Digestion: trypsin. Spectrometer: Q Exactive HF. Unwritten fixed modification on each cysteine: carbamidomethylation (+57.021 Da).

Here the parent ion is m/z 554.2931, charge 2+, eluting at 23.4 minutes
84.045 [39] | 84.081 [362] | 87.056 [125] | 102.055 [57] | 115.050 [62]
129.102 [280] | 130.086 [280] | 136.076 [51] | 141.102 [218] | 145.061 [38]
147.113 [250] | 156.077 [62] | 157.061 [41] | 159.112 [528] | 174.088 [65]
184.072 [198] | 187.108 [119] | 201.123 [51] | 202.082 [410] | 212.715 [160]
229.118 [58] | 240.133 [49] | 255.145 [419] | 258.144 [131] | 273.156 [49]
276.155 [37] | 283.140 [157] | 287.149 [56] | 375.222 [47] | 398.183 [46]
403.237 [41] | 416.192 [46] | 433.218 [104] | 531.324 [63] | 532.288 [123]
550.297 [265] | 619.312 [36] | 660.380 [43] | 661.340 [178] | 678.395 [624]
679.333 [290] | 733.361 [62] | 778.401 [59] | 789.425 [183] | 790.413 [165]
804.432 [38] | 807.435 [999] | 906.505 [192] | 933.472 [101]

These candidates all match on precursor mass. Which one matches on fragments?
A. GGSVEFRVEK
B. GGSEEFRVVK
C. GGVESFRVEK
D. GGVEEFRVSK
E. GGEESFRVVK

A (GGSVEFRVEK). How many b and y ions match? 10 for A, 4 for B, 7 for C, 2 for D and 2 for E.

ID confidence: 99%
What each peak is: [(807.435, "y6"), (678.395, "y5"), (159.112, "internal-SV-CO"), (202.082, "b3"), (84.081, "immonium K-NH3"), (129.102, "y1-H2O"), (130.086, "y1-NH3"), (147.113, "y1"), (184.072, "b3-H2O"), (906.505, "y7"), (789.425, "y6-H2O"), (790.413, "y6-NH3"), (283.140, "b4-H2O"), (258.144, "y2-H2O"), (87.056, "a2"), (532.288, "internal-VEFR"), (187.108, "internal-SV"), (433.218, "internal-EFR"), (174.088, "a3"), (531.324, "y4"), (733.361, "b7"), (115.050, "b2"), (229.118, "internal-VE"), (102.055, "immonium E"), (201.123, "internal-VE-CO"), (375.222, "y3"), (660.380, "y5-H2O"), (84.045, "immonium E-H2O"), (145.061, "internal-GS"), (276.155, "y2")]